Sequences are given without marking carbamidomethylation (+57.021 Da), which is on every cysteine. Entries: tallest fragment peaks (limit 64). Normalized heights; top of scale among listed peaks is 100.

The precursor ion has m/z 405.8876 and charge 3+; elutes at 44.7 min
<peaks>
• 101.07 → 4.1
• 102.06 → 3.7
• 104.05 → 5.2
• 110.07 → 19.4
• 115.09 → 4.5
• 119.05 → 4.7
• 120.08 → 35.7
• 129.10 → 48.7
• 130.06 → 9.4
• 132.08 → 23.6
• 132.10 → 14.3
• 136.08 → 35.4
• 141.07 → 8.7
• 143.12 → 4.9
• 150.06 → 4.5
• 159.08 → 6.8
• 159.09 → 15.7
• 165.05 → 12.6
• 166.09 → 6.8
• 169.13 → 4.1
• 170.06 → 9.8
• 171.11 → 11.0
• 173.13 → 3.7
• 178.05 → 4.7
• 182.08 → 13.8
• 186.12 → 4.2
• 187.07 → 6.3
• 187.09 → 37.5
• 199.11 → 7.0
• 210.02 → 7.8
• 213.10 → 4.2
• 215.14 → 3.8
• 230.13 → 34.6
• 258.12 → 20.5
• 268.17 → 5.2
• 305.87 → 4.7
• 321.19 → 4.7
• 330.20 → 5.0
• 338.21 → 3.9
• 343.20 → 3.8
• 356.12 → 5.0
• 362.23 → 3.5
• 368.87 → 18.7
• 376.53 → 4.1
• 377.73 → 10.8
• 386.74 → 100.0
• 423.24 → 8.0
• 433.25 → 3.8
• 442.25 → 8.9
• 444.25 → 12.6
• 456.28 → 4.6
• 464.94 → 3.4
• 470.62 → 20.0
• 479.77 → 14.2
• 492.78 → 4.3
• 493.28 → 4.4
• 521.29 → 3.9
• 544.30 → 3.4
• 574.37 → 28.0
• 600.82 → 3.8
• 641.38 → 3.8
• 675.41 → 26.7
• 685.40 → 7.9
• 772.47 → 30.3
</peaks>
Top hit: AWADPTGTRKL (prob. 0.99)
Error: +0.2 ppm
Matched intensity: 39%
Protein match: Intermembrane lipid transfer protein VPS13C (VPS13C, Q709C8)
Position in protein: 3010-3020
Species: Homo sapiens
Residues the ladder does not order: A1-W2, G7-K10
Matched peaks: 132.10 [y(1)] | 574.37 [y(5)] | 675.41 [y(6)] | 338.21 [y(6)++] | 772.47 [y(7)] | 386.74 [y(7)++] | 444.25 [y(8)++] | 479.77 [y(9)++] | 258.12 [b(2)] | 377.73 [y(7)-H2O++] | 230.13 [a(2)] | 641.38 [internal-PTGTRK] | 159.09 [imm(W)]

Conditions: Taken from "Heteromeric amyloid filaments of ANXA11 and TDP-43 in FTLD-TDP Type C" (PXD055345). The sample was prepared from Homo sapiens. Conditions of this sample: material: prefrontal cortex, sarkosyl-insoluble filament extract; clinical group: FTLD-TDP type C; extract: sarkosyl-insoluble, chymotrypsin digest; fraction: 3. enzyme=chymotrypsin. The measurements used Q Exactive Plus as the mass spectrometer and HCD for fragmentation.